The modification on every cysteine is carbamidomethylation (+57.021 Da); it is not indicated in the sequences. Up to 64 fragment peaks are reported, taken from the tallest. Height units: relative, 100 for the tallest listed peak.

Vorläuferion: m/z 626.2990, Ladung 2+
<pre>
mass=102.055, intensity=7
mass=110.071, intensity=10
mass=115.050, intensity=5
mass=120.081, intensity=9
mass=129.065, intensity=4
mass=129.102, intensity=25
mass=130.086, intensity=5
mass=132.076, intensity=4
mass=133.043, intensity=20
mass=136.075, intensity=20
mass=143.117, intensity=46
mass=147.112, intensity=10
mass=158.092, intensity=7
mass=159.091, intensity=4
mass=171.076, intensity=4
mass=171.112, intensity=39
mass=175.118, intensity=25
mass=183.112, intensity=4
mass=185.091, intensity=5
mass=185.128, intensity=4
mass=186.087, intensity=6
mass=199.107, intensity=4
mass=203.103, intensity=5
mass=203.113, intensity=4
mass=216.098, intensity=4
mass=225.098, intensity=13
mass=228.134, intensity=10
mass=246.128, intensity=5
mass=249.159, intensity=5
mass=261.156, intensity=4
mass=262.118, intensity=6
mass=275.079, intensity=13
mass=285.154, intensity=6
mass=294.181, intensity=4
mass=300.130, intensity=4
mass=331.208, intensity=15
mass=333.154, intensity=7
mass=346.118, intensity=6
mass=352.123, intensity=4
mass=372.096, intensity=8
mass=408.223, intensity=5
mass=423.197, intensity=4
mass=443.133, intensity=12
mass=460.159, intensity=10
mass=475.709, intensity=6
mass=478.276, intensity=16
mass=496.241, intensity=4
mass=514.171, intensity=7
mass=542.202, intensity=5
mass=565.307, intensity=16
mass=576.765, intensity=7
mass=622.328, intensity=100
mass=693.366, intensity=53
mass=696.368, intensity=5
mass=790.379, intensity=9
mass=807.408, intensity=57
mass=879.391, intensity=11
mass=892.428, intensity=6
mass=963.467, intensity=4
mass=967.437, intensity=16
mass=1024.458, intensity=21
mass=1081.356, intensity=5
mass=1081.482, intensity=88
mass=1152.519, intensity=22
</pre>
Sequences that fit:
#1 VAGGCNAGSFGVR (confidence 99%)
Modified residues: only the fixed ones | Precursor error: +0.7 ppm | Share of listed intensity explained: 72% | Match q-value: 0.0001 | Measured neutral mass: 1250.583 Da | Order taken from the database: G11-V12
Fragment ions: 115.050 [GG internal]; 120.081 [imm F]; 129.065 [AG internal]; 133.043 [imm C(cam)]; 143.117 [a2]; 158.092 [y1-NH3]; 171.112 [b2]; 175.118 [y1]; 186.087 [NA internal]; 216.098 [AGS internal]; 228.134 [b3]; 275.079 [CN internal]; 285.154 [b4]; 331.208 [y3]; 346.118 [CNA internal]; 475.709 [y9-NH3++]; 478.276 [y4]; 542.202 [b6-NH3]; 565.307 [y5]; 576.765 [y12++]; 622.328 [y6]; 693.366 [y7]; 790.379 [y8-NH3]; 807.408 [y8]; 967.437 [y9]; 1024.458 [y10]; 1081.482 [y11]; 1152.519 [y12]

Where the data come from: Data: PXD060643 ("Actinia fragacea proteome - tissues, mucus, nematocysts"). The sample comes from Actinia fragacea. The digest was prepared with trypsin. Data acquired on Q Exactive HF.